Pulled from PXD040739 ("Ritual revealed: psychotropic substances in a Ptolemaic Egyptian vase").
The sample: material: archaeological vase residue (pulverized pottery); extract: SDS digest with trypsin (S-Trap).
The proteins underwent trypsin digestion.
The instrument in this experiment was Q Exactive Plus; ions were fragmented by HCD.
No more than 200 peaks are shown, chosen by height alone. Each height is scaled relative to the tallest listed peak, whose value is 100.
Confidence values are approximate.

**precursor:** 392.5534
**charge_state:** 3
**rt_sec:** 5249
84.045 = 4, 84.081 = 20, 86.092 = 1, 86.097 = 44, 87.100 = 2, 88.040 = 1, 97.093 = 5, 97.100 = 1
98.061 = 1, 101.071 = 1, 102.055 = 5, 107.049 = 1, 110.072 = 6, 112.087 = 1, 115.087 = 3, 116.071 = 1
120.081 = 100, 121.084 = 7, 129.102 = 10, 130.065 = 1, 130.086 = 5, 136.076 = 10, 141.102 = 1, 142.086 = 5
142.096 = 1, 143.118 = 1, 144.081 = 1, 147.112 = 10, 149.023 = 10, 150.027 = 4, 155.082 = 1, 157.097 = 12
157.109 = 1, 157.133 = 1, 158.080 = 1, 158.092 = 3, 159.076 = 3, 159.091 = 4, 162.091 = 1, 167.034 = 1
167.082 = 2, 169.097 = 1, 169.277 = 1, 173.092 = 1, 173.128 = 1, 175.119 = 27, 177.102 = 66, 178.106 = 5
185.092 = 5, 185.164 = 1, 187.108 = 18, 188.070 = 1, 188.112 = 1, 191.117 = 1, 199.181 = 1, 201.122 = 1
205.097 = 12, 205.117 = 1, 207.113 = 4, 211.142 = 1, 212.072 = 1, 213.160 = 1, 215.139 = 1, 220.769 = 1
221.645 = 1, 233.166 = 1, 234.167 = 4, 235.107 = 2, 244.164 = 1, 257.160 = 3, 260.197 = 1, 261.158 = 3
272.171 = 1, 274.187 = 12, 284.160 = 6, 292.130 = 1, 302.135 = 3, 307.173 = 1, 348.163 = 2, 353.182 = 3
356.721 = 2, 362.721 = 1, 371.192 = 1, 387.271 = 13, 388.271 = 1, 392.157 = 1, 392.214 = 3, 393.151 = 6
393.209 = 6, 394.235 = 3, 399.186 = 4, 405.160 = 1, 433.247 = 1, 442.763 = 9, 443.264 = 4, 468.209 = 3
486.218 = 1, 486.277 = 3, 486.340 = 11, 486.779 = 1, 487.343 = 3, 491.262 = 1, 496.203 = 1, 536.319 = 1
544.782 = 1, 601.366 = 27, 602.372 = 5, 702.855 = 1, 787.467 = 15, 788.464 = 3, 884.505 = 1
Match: GFSPK(+58.01)DVLVR - 75%; alternatively anything else - 25%
Observed mass: 1174.638 Da
Ions assigned: F immonium at 120.081; a2 at 177.102; L/I immonium at 86.097; y1 at 175.119; y5 at 601.366; y6 at 787.467; y3 at 387.271; int. SP-CO at 157.097; b2 at 205.097; y2 at 274.187; y4 at 486.340; y7++ at 442.763; F immonium M+1 at 121.084; int. PK(+58.01) at 284.160; y5 M+1 at 602.372; a2 M+1 at 178.106; int. SP at 185.092; y7++ M+1 at 443.264; int. FS-CO at 207.113; int. PK(+58.01)D at 399.186; y1-NH3 at 158.092; y6 M+1 at 788.464; y2-NH3 at 257.160; int. SPK(+58.01)-H2O at 353.182; y6++ at 394.235; y8++ at 486.277; int. K(+58.01)D at 302.135; y4 M+1 at 487.343; int. SP-H2O at 167.082; L/I immonium M+1 at 87.100; int. FS at 235.107; R-NH3 immonium at 112.087; D immonium at 88.040; y3 M+1 at 388.271; int. VL at 213.160; int. SPK(+58.01) at 371.192; int. VL-CO at 185.164; int. SPK(+58.01)D at 486.218; y8++ M+1 at 486.779; y1-H2O at 157.109; b3 at 292.130